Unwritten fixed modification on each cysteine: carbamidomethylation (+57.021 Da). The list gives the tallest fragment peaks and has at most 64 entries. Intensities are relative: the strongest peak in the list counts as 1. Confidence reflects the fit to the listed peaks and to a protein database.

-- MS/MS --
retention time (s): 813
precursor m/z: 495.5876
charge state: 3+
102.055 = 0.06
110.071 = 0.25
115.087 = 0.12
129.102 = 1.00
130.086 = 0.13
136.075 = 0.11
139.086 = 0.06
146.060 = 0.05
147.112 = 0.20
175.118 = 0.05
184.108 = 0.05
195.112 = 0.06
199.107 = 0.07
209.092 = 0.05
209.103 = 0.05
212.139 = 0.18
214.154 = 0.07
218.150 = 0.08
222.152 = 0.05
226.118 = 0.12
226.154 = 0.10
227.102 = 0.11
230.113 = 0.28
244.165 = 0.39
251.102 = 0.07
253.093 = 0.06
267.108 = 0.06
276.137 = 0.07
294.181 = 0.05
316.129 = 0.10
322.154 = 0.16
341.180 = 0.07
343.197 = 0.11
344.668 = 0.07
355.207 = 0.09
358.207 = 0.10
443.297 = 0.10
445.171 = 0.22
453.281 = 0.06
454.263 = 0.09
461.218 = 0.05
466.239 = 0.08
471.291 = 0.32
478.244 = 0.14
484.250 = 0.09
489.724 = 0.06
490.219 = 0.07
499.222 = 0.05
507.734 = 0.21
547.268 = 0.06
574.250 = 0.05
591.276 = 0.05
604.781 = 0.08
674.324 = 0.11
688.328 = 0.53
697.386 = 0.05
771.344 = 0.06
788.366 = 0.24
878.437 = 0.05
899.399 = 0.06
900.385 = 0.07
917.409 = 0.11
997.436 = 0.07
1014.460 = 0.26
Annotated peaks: y1-H2O = 129.102, b4 = 471.291, y8 = 1014.460, Imm-H = 110.071, y6 = 788.366, y8^2 = 507.734, y1 = 147.112, b2-H2O = 212.139, y1-NH3 = 130.086, y5 = 674.324, y7 = 917.409, internal-TQI = 343.197, b3 = 358.207, a4 = 443.297, y4 = 484.250, y3 = 355.207, b4-NH3 = 454.263, y2 = 218.150, y4-H2O = 466.239, y7-NH3 = 900.385, b3-NH3 = 341.180, y8-NH3 = 997.436, y6-NH3 = 771.344, b4-H2O = 453.281, Imm-E = 102.055, y7-H2O = 899.399, b6 = 697.386, y8-NH3^2 = 499.222
Potential peptides:
1. KTQIPENW[Trp->Kynurenin]EHAK | 90%
PTMs: oxidation to kynurenine on W8; Chemical formula: C65H101N19O21; Theoretical neutral mass: 1483.7419 Da; Error: -0.7 ppm; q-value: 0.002

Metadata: Sample source (organism): Homo sapiens. Sample conditions: material: right atrium biopsy; clinical group: mitral valve regurgitation; fraction: 12. Proteolysis: trypsin. The instrument was Q Exactive, and the fragmentation method was HCD.